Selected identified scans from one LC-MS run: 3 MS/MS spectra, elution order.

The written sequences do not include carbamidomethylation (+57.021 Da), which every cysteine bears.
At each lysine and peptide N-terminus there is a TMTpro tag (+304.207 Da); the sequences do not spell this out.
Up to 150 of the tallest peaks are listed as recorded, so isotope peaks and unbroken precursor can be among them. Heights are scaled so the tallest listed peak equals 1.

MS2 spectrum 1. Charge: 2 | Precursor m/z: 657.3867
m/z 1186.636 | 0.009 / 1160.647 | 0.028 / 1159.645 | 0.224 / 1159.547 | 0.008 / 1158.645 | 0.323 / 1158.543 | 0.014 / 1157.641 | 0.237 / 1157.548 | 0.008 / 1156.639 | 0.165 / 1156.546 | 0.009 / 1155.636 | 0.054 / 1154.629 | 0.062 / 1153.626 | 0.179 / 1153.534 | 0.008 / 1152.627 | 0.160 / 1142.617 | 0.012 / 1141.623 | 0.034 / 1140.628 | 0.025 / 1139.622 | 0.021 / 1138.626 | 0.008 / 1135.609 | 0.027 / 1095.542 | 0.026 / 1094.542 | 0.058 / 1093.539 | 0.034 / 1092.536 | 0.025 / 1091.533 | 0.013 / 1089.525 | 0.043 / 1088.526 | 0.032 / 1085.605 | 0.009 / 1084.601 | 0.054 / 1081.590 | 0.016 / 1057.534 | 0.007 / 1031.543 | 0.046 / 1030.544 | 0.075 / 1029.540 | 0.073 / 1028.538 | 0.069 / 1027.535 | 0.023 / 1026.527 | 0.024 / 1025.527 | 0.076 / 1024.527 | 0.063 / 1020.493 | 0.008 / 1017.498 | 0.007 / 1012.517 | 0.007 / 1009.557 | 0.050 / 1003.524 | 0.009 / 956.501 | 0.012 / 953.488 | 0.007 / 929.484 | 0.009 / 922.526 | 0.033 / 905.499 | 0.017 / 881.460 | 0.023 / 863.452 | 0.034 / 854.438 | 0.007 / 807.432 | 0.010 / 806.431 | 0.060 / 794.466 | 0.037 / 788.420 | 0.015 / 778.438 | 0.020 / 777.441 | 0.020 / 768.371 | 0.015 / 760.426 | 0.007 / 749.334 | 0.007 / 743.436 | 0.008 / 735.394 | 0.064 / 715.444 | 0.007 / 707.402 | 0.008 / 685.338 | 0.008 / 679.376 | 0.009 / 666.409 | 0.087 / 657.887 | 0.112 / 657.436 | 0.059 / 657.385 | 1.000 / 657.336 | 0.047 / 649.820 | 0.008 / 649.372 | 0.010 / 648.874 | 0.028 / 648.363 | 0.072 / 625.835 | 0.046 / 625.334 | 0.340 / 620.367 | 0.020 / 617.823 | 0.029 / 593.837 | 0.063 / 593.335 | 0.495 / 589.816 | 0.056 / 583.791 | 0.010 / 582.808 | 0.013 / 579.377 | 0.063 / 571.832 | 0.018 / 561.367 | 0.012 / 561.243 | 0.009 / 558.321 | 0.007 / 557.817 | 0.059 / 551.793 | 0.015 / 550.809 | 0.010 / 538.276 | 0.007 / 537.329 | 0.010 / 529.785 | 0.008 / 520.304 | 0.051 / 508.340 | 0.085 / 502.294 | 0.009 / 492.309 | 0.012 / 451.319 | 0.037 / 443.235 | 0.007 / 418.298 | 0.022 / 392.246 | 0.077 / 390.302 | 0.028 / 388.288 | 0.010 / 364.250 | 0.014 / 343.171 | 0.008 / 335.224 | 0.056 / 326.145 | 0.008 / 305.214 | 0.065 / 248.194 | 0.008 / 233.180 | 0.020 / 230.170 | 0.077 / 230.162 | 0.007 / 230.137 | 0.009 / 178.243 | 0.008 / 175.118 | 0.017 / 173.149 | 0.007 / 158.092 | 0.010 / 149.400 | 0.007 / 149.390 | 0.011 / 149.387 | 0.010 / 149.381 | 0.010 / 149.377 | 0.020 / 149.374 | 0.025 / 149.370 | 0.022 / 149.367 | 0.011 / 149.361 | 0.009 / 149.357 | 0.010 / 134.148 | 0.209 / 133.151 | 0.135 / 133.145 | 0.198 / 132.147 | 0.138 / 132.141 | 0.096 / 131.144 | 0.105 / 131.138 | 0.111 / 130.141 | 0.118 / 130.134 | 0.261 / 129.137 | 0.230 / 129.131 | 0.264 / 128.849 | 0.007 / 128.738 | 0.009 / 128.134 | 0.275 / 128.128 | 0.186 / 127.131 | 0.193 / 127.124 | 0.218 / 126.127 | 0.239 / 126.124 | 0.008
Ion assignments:
- y1, 451.32
- y2, 508.34
- y3, 579.38
- y4, 666.41
- y5, 794.47
- y6, 922.53
- b1, 392.25
- b2, 520.30
- b3, 648.36
- b4, 735.39
- b5, 806.43
- b6, 863.45
- y3-18, 561.37
- y5-17, 777.44
- y6-17, 905.50
- b2-18, 502.29
- b5-18, 788.42
- a1, 364.25
- a2, 492.31
- a3, 620.37
- a4, 707.40
- a5, 778.44
- parent-17^2, 648.87
- parent^2, 657.39
- tag ion, 305.21
- reporter ion, 126.12
- reporter ion, 126.13
- reporter ion, 127.12
- reporter ion, 127.13
- reporter ion, 128.13
- reporter ion, 128.13
- reporter ion, 129.13
- reporter ion, 129.14
- reporter ion, 130.13
- reporter ion, 130.14
- reporter ion, 131.14
- reporter ion, 131.14
- reporter ion, 132.14
- reporter ion, 132.15
- reporter ion, 133.15
- reporter ion, 133.15
- reporter ion, 134.15
- parent-17^2 iso1, 649.37
- parent^2 iso1, 657.89
- b5 iso1, 807.43
Best candidate: SQQSAGK
P(correct): 99%
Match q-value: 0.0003; Species: Homo sapiens

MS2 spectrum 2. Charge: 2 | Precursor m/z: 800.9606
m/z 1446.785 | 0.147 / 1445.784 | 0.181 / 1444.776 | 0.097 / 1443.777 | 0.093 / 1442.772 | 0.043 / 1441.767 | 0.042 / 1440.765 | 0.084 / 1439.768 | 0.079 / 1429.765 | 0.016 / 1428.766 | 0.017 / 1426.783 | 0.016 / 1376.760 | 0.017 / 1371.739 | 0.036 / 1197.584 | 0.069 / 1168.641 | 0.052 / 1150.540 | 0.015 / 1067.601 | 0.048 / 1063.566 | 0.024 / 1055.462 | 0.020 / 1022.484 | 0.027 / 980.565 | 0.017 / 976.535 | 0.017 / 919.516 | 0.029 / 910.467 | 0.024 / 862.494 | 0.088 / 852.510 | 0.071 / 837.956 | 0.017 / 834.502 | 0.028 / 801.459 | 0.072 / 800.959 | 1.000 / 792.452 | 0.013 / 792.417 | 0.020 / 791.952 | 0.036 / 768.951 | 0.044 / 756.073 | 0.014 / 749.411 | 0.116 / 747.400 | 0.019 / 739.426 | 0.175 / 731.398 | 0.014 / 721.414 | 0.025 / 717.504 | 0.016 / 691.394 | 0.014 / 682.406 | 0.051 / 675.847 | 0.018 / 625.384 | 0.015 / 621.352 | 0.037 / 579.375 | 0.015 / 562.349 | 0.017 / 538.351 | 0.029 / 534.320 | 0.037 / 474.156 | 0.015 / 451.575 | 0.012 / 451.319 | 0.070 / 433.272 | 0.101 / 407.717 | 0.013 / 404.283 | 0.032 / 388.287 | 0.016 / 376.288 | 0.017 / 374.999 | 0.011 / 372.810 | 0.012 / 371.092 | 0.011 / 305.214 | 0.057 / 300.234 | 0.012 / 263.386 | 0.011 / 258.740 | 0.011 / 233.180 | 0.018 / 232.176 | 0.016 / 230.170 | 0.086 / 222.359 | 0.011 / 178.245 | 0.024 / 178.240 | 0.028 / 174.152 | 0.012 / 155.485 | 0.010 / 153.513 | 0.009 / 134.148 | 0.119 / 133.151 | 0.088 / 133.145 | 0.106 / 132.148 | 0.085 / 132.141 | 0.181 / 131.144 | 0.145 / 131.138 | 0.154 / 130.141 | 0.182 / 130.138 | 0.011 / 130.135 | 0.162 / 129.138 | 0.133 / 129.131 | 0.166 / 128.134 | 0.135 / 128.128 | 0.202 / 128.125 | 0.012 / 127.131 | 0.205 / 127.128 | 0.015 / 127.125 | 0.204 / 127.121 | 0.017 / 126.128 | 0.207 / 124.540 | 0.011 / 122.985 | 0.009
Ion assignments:
- y1, 451.32
- y2, 538.35
- y3, 625.38
- y4, 682.41
- y5, 739.43
- y6, 852.51
- y7, 980.57
- y8, 1067.60
- y9, 1168.64
- b1, 433.27
- b2, 534.32
- b3, 621.35
- b4, 749.41
- b5, 862.49
- b6, 919.52
- b7, 976.54
- b8, 1063.57
- y5-18, 721.41
- y6-18, 834.50
- b4-18, 731.40
- parent-18^2, 791.95
- parent^2, 800.96
- tag ion, 305.21
- reporter ion, 126.13
- reporter ion, 127.12
- reporter ion, 127.13
- reporter ion, 127.13
- reporter ion, 127.13
- reporter ion, 128.13
- reporter ion, 128.13
- reporter ion, 128.13
- reporter ion, 129.13
- reporter ion, 129.14
- reporter ion, 130.14
- reporter ion, 130.14
- reporter ion, 130.14
- reporter ion, 131.14
- reporter ion, 131.14
- reporter ion, 132.14
- reporter ion, 132.15
- reporter ion, 133.15
- reporter ion, 133.15
- reporter ion, 134.15
- parent-18^2 iso1, 792.45
- parent^2 iso1, 801.46
Best candidate: QTSQIGGSSK
P(correct): 99%
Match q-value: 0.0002; Species: Homo sapiens
Probably co-isolated: VGTECGNQK (2+, m/z 800.93): b3 562.35, y2 579.38, b4 691.39, y5 910.47, b7 1022.48, b8 1150.54, y8 1197.58

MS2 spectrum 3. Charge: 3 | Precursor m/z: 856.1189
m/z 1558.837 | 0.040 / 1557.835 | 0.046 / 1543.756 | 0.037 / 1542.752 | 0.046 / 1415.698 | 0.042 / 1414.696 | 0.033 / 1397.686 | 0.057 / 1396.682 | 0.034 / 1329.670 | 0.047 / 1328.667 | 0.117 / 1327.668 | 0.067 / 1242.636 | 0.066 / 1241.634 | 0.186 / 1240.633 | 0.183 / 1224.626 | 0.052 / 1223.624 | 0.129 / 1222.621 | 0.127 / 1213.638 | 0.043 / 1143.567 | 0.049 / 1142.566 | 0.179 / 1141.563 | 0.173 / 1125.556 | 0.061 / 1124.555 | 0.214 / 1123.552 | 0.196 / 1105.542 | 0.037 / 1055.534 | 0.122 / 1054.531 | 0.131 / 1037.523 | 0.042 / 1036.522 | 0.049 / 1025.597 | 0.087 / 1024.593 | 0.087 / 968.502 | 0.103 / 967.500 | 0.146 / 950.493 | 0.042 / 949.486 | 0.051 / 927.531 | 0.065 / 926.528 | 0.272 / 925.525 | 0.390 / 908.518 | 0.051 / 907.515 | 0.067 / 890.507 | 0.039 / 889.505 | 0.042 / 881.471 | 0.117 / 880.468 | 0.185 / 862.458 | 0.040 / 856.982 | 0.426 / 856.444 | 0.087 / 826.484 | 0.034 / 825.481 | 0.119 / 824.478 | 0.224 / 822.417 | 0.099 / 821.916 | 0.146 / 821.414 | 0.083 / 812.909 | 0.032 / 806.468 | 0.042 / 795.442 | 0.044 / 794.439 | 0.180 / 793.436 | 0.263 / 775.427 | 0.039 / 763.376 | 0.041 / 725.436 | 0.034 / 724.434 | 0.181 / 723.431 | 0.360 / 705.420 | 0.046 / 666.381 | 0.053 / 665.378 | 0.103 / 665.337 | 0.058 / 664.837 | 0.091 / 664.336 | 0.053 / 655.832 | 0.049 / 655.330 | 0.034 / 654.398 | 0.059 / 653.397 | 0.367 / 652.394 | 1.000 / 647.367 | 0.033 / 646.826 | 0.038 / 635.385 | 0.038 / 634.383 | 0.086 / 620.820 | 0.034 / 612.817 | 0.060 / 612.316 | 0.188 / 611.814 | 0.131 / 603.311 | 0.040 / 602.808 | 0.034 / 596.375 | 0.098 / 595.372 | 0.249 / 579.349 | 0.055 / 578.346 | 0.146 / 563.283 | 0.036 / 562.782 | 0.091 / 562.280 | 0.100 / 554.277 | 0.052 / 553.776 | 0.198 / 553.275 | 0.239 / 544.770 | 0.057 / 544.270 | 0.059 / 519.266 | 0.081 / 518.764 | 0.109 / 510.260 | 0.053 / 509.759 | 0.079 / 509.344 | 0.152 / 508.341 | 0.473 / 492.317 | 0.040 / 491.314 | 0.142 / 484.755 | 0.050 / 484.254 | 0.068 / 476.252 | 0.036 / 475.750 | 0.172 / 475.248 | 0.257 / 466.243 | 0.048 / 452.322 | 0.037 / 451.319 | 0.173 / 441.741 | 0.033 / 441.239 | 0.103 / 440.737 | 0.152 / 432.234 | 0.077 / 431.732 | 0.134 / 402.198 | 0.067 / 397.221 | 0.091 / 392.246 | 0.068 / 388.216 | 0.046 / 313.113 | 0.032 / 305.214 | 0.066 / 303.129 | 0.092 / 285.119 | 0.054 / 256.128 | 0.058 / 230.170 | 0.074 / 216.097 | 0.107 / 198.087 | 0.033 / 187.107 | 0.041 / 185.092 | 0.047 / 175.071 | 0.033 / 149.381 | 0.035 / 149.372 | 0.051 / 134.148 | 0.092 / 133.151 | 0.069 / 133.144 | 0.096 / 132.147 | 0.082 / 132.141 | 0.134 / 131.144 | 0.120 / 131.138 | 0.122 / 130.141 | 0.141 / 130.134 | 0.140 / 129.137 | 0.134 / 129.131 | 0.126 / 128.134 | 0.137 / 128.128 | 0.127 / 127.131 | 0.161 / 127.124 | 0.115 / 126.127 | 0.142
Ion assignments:
- y1, 451.32
- y2, 508.34
- y3, 595.37
- y4, 652.39
- y5, 723.43
- y6, 824.48
- y7, 925.53
- y8, 1024.59
- b1, 392.25
- b2, 491.31
- b3, 578.35
- b4, 665.38
- b5, 793.44
- b6, 880.47
- b7, 967.50
- b8, 1054.53
- b9, 1141.56
- b10, 1240.63
- b11, 1327.67
- b12, 1414.70
- b13, 1542.75
- y4-18, 634.38
- y5-18, 705.42
- y6-18, 806.47
- y7-18, 907.52
- b4-18, 647.37
- b5-18, 775.43
- b6-18, 862.46
- b7-18, 949.49
- b8-18, 1036.52
- b9-18, 1123.55
- b10-18, 1222.62
- b12-18, 1396.68
- int(SS), 175.07
- int(VS), 187.11
- int(SQ-18), 198.09
- int(SQ), 216.10
- int(SSQ-18), 285.12
- int(SSQ), 303.13
- int(VSSQ), 402.20
- tag ion, 305.21
- reporter ion, 126.13
- reporter ion, 127.12
- reporter ion, 127.13
- reporter ion, 128.13
- reporter ion, 128.13
- reporter ion, 129.13
- reporter ion, 129.14
- reporter ion, 130.13
- reporter ion, 130.14
- reporter ion, 131.14
- reporter ion, 131.14
- reporter ion, 132.14
- reporter ion, 132.15
- reporter ion, 133.14
- reporter ion, 133.15
- reporter ion, 134.15
- y1 iso1, 452.32
- b2 iso1, 492.32
- y2 iso1, 509.34
- b3 iso1, 579.35
- y3 iso1, 596.38
- y4-18 iso1, 635.39
- y4 iso1, 653.40
- y4 iso2, 654.40
- b4 iso1, 666.38
- y5 iso1, 724.43
- y5 iso2, 725.44
- b5 iso1, 794.44
- b5 iso2, 795.44
- y6 iso1, 825.48
- y6 iso2, 826.48
- b6 iso1, 881.47
- y7-18 iso1, 908.52
- y7 iso1, 926.53
- y7 iso2, 927.53
- b7-18 iso1, 950.49
- b7 iso1, 968.50
- y8 iso1, 1025.60
- b8-18 iso1, 1037.52
- b8 iso1, 1055.53
- b9-18 iso1, 1124.56
- b9-18 iso2, 1125.56
- b9 iso1, 1142.57
- b9 iso2, 1143.57
- b10-18 iso1, 1223.62
- b10-18 iso2, 1224.63
- b10 iso1, 1241.63
- b10 iso2, 1242.64
- b12-18 iso1, 1397.69
- b12 iso1, 1415.70
- b13 iso1, 1543.76
Best candidate: SVSSQSSSSVSSQVTTAGSGK
P(correct): 99%
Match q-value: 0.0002; Species: Homo sapiens

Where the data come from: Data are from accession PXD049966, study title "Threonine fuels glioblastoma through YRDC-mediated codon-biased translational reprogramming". Organism of origin: Homo sapiens. Cell pellets lysed in NP-40 buffer with protease and phosphatase inhibitors; 50 µg protein trypsin-digested, TMTpro labelled, fractionated, and analysed on an Orbitrap Fusion Lumos with MS2 acquisition. Conditions of this sample: strain: GSC456; material: glioblastoma stem cells; health: glioblastoma; fraction: 04. The proteins were cleaved with trypsin. MS/MS on Orbitrap Fusion Lumos, fragmentation by HCD.